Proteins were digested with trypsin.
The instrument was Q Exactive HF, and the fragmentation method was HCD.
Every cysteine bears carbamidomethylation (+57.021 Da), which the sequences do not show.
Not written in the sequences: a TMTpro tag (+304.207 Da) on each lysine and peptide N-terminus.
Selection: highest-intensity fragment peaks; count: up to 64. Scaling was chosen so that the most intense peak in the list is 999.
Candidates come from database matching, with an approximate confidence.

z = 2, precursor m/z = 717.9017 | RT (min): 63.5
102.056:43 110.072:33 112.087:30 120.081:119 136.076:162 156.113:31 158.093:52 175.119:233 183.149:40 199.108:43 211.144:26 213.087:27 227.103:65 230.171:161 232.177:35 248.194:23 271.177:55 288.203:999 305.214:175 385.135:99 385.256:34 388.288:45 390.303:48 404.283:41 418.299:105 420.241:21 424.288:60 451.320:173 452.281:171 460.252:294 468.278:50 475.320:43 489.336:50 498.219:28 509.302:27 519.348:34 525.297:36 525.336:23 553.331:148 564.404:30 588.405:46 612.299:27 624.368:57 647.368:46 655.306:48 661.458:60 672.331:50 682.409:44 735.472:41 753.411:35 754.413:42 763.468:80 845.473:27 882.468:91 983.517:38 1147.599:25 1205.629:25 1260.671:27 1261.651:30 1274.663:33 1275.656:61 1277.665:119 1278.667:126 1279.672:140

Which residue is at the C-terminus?
Arginine, i.e. R.

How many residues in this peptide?
Length: 10 residues.

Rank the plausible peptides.
FTPLPDGDLR
Reliability: almost certain, 99%

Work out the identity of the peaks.
288.203 y(2) | 460.252 y(4) | 175.119 y(1) | 305.214 tag ion | 452.281 b(1) | 553.331 b(2) | 120.081 immonium F | 385.135 int(PDGD) | 882.468 y(8) | 763.468 b(4) | 424.288 a(1) | 271.177 y(2)-NH3 | 158.093 y(1)-NH3 | 672.331 y(6) | 655.306 y(6)-NH3 | 199.108 int(TP) | 735.472 a(4) | 183.149 int(PL-CO) | 983.517 y(9) | 112.087 immonium R-NH3 | 498.219 int(PDGDL) | 213.087 int(PD) | 1260.671 b(9) | 211.144 int(PL) | 1147.599 b(8) | 525.336 a(2)

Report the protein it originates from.
CAAX prenyl protease 1 homolog (FACE1, Q8RX88), residues 211 to 220; the same sequence is also encoded elsewhere (other genes: 1).

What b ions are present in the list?
b1, b2, b4, b8 and b9.